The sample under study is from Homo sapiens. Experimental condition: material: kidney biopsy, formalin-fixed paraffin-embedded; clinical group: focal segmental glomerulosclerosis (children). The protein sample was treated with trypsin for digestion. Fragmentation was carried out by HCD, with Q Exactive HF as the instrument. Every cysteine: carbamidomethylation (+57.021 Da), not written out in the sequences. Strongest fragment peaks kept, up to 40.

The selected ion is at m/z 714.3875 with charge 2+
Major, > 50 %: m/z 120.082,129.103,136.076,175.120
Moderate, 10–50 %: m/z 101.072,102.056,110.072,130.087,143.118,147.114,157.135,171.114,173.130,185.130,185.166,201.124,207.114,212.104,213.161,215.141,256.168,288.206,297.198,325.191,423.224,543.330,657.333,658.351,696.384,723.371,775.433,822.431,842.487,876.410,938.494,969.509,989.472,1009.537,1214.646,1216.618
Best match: IAAYAYSALSQ(+0.98)IR - strong, 95%
PTMs: deamidation on Q11
Calculated monoisotopic mass: 1426.7456 Da
Intensity explained: 33%
Bonds covered: 7 of 12
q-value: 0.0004
Species: Homo sapiens
Precursor neutral mass: 1426.760 Da
Order taken from the database: I1-A2, S7-Q11
Fragment matches: {"y1": 175.12, "y2": 288.21, "y7": 775.43, "y8": 938.49, "y9": 1009.54, "b2": 185.13, "b3": 256.17, "a2": 157.14, "imm. Y": 136.08}